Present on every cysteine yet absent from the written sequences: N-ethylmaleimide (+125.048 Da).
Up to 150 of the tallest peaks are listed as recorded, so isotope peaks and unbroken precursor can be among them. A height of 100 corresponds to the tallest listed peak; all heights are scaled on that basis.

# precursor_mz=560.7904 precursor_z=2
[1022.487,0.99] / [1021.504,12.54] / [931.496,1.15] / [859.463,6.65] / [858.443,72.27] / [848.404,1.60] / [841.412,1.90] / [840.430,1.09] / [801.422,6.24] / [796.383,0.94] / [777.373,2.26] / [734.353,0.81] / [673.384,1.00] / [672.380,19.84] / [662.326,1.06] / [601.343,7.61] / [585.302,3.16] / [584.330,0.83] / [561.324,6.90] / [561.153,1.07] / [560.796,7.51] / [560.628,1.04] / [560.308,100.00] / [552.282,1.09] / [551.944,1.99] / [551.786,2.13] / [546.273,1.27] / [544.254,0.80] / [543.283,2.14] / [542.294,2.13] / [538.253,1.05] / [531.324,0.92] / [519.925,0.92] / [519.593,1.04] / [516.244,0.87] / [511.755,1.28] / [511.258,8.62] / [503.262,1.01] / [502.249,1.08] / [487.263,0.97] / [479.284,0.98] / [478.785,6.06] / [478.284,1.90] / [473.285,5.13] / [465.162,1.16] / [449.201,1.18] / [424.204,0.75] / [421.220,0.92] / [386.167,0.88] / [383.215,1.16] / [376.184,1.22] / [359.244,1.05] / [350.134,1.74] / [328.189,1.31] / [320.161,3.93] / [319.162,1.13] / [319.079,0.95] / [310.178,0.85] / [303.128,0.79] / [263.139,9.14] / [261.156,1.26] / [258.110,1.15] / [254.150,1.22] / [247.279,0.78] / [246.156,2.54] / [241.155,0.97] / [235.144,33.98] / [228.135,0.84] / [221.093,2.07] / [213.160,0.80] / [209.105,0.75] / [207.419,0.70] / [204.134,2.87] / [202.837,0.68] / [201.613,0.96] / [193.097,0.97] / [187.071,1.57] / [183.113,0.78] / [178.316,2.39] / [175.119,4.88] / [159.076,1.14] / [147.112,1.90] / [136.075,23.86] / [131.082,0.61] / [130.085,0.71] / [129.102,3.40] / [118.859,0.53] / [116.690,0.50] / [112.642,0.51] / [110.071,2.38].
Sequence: VYGEAQNLAR
Probability: 99%
PTMs: none
Chemical formula: C48H77N15O16
Monoisotopic mass: 1119.5673 Da
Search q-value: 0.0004
Observed mass: 1119.566 Da
Matched peaks: 136.075 [imm(Y)], 159.076 [int. GE-CO], 175.119 [y1], 187.071 [int. GE], 193.097 [int. YG-CO], 221.093 [int. YG], 228.135 [int. NL], 235.144 [a2], 246.156 [y2], 258.110 [int. GEA], 263.139 [b2], 320.161 [b3], 350.134 [int. YGE], 359.244 [y3], 386.167 [int. GEAQ], 449.201 [b4], 473.285 [y4], 502.249 [y9-H2O^2], 511.258 [y9^2], 511.755 [y9^2 iso1], 551.786 [p-H2O^2], 601.343 [y5], 672.380 [y6], 673.384 [y6 iso1], 801.422 [y7], 840.430 [y8-H2O], 841.412 [y8-NH3], 858.443 [y8], 1021.504 [y9]

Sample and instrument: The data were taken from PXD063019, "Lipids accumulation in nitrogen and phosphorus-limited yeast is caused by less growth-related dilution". Species in the dataset: Yarrowia lipolytica and Rhodotorula toruloides. The sample: strain: IFO0880; material: cells; method: label-free data-dependent acquisition, Orbitrap Fusion Lumos. Digested with trypsin. Fragmentation | HCD.